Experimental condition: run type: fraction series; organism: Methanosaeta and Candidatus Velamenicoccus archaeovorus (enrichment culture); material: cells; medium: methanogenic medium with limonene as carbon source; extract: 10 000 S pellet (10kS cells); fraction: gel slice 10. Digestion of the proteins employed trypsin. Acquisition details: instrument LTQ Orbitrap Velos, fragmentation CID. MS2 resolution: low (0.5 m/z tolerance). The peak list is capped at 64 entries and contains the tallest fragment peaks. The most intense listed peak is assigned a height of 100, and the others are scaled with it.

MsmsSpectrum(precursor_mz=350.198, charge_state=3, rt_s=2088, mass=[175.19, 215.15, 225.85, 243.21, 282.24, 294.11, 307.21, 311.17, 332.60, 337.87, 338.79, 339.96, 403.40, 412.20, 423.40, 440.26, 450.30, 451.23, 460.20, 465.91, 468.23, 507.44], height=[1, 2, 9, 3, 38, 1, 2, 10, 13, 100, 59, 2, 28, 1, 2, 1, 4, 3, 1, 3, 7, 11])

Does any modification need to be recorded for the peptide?
No modification to report.

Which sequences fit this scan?
- ENLEIFKR | very strong

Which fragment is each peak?
282.24 = y4^2, 337.87 = y5-H2O^2, 403.40 = y6^2, 450.30 = y3, 468.23 = b4-H2O

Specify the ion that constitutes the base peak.
m/z: 337.87 | Ion: y5-H2O^2 | Description: the last 5 residues (EIFKR), charge 2+ after loss of water

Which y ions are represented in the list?
y3, y4 and y6.